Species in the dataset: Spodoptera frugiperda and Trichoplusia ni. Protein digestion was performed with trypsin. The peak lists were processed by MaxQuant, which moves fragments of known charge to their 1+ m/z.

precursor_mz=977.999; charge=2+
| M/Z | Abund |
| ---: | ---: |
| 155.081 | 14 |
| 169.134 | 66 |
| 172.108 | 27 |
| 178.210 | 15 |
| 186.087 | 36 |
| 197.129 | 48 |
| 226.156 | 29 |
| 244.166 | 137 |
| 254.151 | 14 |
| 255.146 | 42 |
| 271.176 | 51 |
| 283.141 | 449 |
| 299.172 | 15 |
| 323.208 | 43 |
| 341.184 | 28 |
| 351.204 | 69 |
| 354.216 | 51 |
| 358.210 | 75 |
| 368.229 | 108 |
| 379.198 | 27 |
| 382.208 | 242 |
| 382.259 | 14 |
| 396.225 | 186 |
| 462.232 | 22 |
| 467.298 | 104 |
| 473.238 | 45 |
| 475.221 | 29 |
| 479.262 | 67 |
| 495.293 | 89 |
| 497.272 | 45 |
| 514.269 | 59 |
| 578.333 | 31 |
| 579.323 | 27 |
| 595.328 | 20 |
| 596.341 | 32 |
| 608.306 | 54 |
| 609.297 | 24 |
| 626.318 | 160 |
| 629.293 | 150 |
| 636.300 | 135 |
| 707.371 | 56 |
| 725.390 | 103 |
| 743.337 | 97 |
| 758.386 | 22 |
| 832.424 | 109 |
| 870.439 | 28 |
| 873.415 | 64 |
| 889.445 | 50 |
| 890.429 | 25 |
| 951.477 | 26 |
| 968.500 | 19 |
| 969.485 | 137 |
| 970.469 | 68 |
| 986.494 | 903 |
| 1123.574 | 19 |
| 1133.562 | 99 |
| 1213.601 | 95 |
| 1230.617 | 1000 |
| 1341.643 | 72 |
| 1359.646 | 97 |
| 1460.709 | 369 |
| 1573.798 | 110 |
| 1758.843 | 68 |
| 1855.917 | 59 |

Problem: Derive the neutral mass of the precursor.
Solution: The value is 1953.983 Da, the product of (m/z − 1.00728) and 2.

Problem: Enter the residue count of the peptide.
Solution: The peptide has 18 residues.

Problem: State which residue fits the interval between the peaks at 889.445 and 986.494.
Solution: The spacing of 97.049 matches proline (P), whose residue mass is 97.053.

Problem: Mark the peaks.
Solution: 244.17 (y2); 358.21 (y3); 473.24 (y4); 636.30 (y5); 832.42 (y7); 889.45 (y8); 986.49 (y9); 1133.56 (y10); 1230.62 (y11); 1359.65 (y12); 1460.71 (y13); 1573.80 (y14); 1758.84 (y16); 1855.92 (y17); 197.13 (b2); 254.15 (b3); 382.21 (b4); 495.29 (b5); 596.34 (b6); 725.39 (b7); 1123.57 (b11); 341.18 (y3-NH3); 968.50 (y9-H2O); 1213.60 (y11-NH3); 1341.64 (y12-H2O); 578.33 (b6-H2O); 579.32 (b6-NH3); 707.37 (b7-H2O); 951.48 (b9-H2O); 169.13 (a2); 226.16 (a3); 354.22 (a4); 467.30 (a5); 155.08 (PG internal); 186.09 (GQ internal); 283.14 (PGQ internal); 299.17 (GQI internal); 351.20 (PGPV internal); 396.23 (PGQI internal); 475.22 (TEPF internal); 497.27 (PGQIT internal); 514.27 (PGPVY internal); 595.33 (PFPGPV internal); 626.32 (PGQITE internal); 629.29 (PGPVYD internal)

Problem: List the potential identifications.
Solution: VPGQITEPFPGPVYDNPK, 0.99

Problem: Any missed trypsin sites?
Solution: Missed sites: 0.

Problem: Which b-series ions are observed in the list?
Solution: b2, b3, b4, b5, b6, b7 and b11.

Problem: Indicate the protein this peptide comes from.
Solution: Vanin-like protein 3 (LOC113503224, A0A7E5WJL4, Trichoplusia ni), residues 292 to 309.